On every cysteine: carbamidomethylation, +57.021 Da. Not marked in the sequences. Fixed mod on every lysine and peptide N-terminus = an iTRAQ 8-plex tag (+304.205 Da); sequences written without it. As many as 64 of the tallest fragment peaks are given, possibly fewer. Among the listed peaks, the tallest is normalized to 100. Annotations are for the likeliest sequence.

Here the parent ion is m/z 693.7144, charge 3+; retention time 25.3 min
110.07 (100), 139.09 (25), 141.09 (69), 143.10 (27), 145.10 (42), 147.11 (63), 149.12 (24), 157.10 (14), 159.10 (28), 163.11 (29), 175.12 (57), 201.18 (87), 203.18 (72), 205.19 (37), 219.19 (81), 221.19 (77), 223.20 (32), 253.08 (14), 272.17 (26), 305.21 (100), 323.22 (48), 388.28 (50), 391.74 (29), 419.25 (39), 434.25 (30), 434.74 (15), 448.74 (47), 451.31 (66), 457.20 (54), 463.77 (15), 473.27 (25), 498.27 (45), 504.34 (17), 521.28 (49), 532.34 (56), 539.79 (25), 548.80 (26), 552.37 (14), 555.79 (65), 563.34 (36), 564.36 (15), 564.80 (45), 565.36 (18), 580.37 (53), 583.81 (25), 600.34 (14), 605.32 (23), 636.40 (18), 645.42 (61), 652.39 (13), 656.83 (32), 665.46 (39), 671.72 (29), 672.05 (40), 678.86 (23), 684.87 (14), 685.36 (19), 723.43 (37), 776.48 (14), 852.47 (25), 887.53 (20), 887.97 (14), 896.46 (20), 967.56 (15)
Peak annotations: 451.31 -> y1+; 565.36 -> y2+; 636.40 -> y3+; 723.43 -> y4+; 852.47 -> y5+; 419.25 -> b1+; 532.34 -> b2+; 645.42 -> b3+; 391.74 -> b4++; 463.77 -> b6++; 521.28 -> b7++; 564.80 -> b8++; 678.86 -> b10++; 555.79 -> b8-H2O++; 605.32 -> b9-H2O++; 504.34 -> a2+; 110.07 -> immonium H
Suggested sequence: NIIHGSDSVESANK
Certainty: near certain
Other contenders: none close
Formula: C74[13C]14H147N25[15N]2O30; Calculated monoisotopic mass: 2078.1218 Da; Matched intensity: 29%; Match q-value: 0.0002; Precursor neutral mass: 2078.121 Da; Order taken from the database: G5-S6

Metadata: The sample comes from Penaeus vannamei. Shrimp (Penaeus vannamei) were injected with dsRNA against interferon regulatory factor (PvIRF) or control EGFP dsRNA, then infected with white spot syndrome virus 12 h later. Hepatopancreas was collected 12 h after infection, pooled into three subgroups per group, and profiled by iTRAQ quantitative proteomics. Sample conditions: material: hepatopancreas; treatment: white spot syndrome virus infection; time: 12 h post infection. Digest: trypsin. The instrument in this experiment was Q Exactive HF.